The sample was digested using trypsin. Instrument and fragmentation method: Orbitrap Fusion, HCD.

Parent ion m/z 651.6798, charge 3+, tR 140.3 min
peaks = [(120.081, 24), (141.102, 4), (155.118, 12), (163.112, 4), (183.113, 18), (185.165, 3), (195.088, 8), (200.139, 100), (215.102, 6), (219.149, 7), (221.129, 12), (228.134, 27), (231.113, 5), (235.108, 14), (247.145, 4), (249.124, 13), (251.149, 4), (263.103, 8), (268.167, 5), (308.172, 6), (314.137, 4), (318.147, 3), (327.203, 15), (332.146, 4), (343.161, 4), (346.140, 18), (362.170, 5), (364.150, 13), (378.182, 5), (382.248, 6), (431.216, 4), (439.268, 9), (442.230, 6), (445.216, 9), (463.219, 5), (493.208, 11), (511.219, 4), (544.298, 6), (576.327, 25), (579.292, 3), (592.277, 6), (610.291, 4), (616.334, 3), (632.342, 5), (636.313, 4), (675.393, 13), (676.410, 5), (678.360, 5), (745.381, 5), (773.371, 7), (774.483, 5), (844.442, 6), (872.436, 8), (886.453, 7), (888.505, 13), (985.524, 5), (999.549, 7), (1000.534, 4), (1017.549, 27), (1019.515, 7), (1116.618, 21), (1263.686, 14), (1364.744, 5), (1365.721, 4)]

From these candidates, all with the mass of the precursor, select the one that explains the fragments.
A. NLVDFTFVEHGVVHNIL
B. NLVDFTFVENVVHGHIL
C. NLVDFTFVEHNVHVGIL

B; NLVDFTFVENVVHGHIL.

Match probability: 99%
Peak assignments: {"y(3)+": 382.25, "y(4)+": 439.27, "y(5)+": 576.33, "y(6)+": 675.39, "y(8)+": 888.51, "y(9)+": 1017.55, "y(10)+": 1116.62, "y(11)+": 1263.69, "y(11)++": 632.34, "y(12)+": 1364.74, "b(2)+": 228.13, "b(3)+": 327.20, "b(4)+": 442.23, "a(2)+": 200.14, "internal HG": 195.09, "internal VD": 215.10, "internal FV-CO": 219.15, "internal FT-CO": 221.13, "internal FT-H2O": 231.11, "internal DF-CO": 235.11, "internal FV": 247.15, "internal FT": 249.12, "internal HI": 251.15, "internal DF": 263.10, "internal GHI": 308.17, "internal HGH": 332.15, "internal VEN": 343.16, "internal DFT-H2O": 346.14, "internal VDF": 362.17, "internal DFT": 364.15, "internal VHGH": 431.22, "internal VDFT": 463.22, "internal DFTF": 511.22, "imm F": 120.08}